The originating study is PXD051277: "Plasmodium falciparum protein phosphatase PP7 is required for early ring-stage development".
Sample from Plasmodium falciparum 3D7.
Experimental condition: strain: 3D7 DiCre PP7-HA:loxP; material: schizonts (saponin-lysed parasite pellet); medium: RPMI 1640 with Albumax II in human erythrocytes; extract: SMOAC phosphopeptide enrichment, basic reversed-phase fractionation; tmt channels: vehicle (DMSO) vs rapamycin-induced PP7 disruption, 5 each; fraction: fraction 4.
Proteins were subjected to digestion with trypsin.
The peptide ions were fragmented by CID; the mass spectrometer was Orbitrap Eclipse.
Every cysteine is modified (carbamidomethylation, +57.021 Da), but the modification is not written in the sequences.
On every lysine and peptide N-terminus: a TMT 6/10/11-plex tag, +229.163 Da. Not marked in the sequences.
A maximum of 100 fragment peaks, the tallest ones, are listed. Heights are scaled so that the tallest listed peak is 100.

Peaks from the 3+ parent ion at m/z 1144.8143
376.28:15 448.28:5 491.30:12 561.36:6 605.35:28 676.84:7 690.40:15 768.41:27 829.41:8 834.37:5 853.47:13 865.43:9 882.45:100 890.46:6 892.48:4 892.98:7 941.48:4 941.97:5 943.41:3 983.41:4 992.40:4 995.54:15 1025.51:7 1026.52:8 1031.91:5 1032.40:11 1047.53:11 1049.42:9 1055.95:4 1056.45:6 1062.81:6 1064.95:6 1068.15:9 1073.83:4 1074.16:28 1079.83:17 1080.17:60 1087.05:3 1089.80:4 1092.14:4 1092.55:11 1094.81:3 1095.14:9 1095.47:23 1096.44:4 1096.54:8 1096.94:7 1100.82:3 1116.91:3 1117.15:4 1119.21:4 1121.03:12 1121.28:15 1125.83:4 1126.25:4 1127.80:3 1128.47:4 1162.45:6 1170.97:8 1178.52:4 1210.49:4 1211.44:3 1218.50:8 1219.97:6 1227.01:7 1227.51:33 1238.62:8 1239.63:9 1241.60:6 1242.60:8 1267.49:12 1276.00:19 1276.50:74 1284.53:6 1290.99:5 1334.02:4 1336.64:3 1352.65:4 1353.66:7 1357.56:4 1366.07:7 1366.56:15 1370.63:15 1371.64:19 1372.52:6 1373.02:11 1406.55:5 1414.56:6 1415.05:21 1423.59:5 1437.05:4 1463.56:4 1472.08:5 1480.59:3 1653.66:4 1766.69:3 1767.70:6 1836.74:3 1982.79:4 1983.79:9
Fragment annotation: 376.28 y1 +K; 491.30 y2 +D; 605.35 y3 +N; 768.41 y4 +Y; 882.45 y5 +N; 995.54 y6 +I; 1238.62 y8 +EN; 1352.65 y9 +N; 676.84 y9²⁺; 1031.91 y14²⁺; 1096.44 y15²⁺ +E; 448.28 b2 +AF; 561.36 b3 +L; 690.40 b4 +E; 853.47 b5 +Y; 1025.51 b7 +GD; 1241.60 b9 +DT; 1370.63 b10 +E; 1766.69 b13 +S[+79.9663]DN; 865.43 y5-NH3; 1092.55 y7-NH3; 892.48 b6-H2O; 1982.79 b15-H3PO4; 1026.52 b7 13C; 1032.40 y14²⁺ 13C; 1096.94 y15²⁺ 13C; 1239.63 y8 13C; 1242.60 b9 13C; 1353.66 y9 13C; 1371.64 b10 13C; 1767.70 b13 13C; 1983.79 b15-H3PO4 13C
Proposed sequence: AFLEYGDDTES[+79.9663]DNS[+79.9663]FNENINYNDK (firm, 98%)
Calculated mass: 3431.4162 Da | Precursor error: +1.4 ppm | Bonds covered: 16 of 23 | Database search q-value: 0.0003 | Taxon: Plasmodium falciparum | Observed mass: 3431.421 Da